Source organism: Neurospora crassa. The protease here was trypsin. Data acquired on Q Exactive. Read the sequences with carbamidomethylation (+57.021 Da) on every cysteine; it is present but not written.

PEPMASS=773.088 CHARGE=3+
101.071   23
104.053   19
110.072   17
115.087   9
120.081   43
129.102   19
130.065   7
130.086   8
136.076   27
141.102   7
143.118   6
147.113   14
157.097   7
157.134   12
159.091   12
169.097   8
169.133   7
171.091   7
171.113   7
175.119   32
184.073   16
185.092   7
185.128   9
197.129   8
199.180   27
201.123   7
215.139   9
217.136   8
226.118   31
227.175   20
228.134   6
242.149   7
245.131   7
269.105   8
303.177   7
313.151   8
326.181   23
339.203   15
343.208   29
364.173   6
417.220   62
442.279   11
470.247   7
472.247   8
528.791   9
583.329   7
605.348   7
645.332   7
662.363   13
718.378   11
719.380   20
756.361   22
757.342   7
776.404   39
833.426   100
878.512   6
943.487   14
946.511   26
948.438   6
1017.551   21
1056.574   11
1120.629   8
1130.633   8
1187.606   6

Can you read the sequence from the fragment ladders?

Charge 3+ and m/z 773.088 put the neutral mass of the precursor at 2316.242 Da.

y series | from C-terminus | start H2O + H+ (19.018):
y1 175.119: +156.101 = R
y3 343.208: +168.089 = possibly A + P
y4 442.279: +99.071 = V
y5 605.348: +163.069 = Y
y6 662.363: +57.015 = G
y7 719.380: +57.017 = G
y8 776.404: +57.024 = G
y9 833.426: +57.022 = G
y10 946.511: +113.085 = L/I
y11 1017.551: +71.040 = A
y12 1130.633: +113.082 = L/I
From the last y ion to the whole peptide (MH+): 1186.62 = a gap, not read here

In the b series, reading runs from the N-terminus and begins at a proton (1.007):
b2 227.175: +226.168 = perhaps L/I + L/I
b ion 718.378: +491.203 = a gap, not read here
b ion 943.487: +225.109 = possibly P + Q
b ion 1056.574: +113.087 = L/I
b ion 1187.606: +131.032 = M

Together the steps give {226.168}{491.203}{225.109}LMLALGGGGYV{168.089}R, with each open stretch written as its mass. Each L may be isoleucine.

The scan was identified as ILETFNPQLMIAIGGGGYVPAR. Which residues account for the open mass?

226.168: IL, 226.168 by calculation
491.203: ETFN, 491.202 by calculation
225.109: PQ, 225.111 by calculation
168.089: PA, 168.090 by calculation
Its calculated mass is 2316.230 Da, and the precursor gives 2316.242.

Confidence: 99%
Peak annotations: 833.426 -> y9+; 417.220 -> y9++; 120.081 -> immonium F; 776.404 -> y8+; 175.119 -> y1+; 226.118 -> internal PQ; 343.208 -> y3+; 199.180 -> a2+; 136.076 -> immonium Y; 946.511 -> y10+; 101.071 -> immonium Q; 326.181 -> y3-NH3+; 1017.551 -> y11+; 227.175 -> b2+; 719.380 -> y7+; 104.053 -> immonium M; 339.203 -> internal PQL; 943.487 -> b8+; 662.363 -> y6+; 157.134 -> internal IA-CO; 1056.574 -> b9+; 718.378 -> b6+; 442.279 -> y4+; 185.128 -> internal IA; 217.136 -> internal LM-CO; 197.129 -> internal VP; 169.097 -> internal PA; 1130.633 -> y12+; 303.177 -> y5++; 245.131 -> internal LM; 169.133 -> internal VP-CO; 171.113 -> internal IG; 645.332 -> y6-NH3+; 242.149 -> internal QL; 470.247 -> internal PQLM; 141.102 -> internal PA-CO; 605.348 -> y5+; 583.329 -> internal PQLMI; 1187.606 -> b10+; 143.118 -> internal IG-CO; 228.134 -> internal IGG